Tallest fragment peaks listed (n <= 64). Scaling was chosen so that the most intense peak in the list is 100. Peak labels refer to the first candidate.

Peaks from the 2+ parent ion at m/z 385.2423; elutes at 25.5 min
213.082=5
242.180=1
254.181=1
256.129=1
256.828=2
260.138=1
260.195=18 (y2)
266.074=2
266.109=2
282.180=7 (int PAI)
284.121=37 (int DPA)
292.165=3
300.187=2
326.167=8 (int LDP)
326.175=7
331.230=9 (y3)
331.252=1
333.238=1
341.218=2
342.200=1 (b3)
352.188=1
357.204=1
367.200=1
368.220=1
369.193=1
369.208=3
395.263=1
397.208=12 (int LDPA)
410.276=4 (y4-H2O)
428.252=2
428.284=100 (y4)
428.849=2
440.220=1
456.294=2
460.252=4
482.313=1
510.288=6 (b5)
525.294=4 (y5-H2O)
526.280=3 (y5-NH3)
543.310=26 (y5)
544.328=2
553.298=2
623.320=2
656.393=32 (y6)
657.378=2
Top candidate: ILDPAIK
Estimated confidence: 99%
Modified residues: none
Precursor mass error: -5.8 ppm
Matched intensity: 81%
Bonds covered: 5 of 6
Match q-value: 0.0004
Observed mass: 768.470 Da
Order taken from the database: I6-K7

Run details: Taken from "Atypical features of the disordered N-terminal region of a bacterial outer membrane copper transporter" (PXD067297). The sample was taken from Caulobacter vibrioides NA1000. Sample conditions: strain: NA1000; medium: PYE. The proteins underwent trypsin digestion. The spectra were recorded on timsTOF Pro.